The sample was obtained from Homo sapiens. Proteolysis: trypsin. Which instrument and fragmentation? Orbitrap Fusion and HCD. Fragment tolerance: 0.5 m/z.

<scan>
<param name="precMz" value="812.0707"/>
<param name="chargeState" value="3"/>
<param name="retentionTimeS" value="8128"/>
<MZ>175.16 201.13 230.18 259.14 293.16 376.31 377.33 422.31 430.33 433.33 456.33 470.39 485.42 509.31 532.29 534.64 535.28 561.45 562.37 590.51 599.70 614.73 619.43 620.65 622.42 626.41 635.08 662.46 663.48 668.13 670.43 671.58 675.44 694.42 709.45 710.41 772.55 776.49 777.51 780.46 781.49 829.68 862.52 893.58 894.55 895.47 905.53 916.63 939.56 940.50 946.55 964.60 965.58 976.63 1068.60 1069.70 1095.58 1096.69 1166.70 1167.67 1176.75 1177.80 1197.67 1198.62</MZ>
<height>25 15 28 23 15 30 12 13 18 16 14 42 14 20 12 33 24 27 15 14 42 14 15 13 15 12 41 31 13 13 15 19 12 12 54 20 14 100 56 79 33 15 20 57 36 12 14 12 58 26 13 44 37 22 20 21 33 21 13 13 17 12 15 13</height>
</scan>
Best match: [TMT6plex]-VTMTNYEEAAMAIASLNGYR (99%)
Modifications: a TMT 6/10/11-plex tag on the N-terminus
Formula: C102[13C]4H169N26[15N]O34S2
Theoretical neutral mass: 2433.1871 Da
Precursor mass error: +1.3 ppm
Matched intensity: 58%
Bonds covered: 16 of 19
Source protein: ELAV-like protein 1 (ELAVL1, Q15717)
Taxon: Homo sapiens
Observed mass: 2433.190 Da
Specificity: one end was not made by the enzyme
Residues the ladder does not order: V1-T2, N17-Y19
Annotated peaks: 175.16 y1; 509.31 y4; 622.42 y5; 709.45 y6; 780.46 y7; 893.58 y8; 964.60 y9; 1095.58 y10; 1166.70 y11; 619.43 y12^2; 430.33 b2; 561.45 b3; 662.46 b4; 776.49 b5; 939.56 b6; 1068.60 b7; 1197.67 b8; 635.08 b9^2; 670.43 b10^2; 946.55 y9-H2O; 663.48 b4+i; 710.41 y6+i; 777.51 b5+i; 781.49 y7+i; 894.55 y8+i; 940.50 b6+i; 1096.69 y10+i; 1198.62 b8+i